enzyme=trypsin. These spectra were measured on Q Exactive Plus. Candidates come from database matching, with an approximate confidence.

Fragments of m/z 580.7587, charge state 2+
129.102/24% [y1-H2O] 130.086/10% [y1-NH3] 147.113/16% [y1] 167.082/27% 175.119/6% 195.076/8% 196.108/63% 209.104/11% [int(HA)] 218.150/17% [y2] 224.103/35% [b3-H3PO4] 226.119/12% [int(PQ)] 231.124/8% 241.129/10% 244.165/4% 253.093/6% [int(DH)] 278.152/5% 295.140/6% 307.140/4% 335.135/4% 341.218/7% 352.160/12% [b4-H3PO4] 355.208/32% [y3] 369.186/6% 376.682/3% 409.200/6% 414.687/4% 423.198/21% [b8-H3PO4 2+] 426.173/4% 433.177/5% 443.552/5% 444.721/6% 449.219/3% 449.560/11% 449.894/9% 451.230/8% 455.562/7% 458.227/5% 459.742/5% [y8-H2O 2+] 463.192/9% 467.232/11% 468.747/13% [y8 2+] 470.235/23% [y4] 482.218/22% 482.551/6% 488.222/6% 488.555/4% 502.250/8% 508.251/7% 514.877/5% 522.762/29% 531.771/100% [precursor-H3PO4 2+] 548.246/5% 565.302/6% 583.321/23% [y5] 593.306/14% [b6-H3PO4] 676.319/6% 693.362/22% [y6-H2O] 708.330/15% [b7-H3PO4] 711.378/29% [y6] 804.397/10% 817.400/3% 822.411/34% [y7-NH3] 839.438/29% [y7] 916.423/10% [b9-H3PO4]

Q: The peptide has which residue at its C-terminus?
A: K (lysine).

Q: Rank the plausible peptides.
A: GS[+79.9663]PQQIDHAK [almost certain, 99%]

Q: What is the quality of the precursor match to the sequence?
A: Theoretical m/z = 580.7584, thus error = +0.5 ppm.

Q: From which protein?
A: Far upstream element-binding protein 2 (KHSRP, Q92945), residues 479 to 488.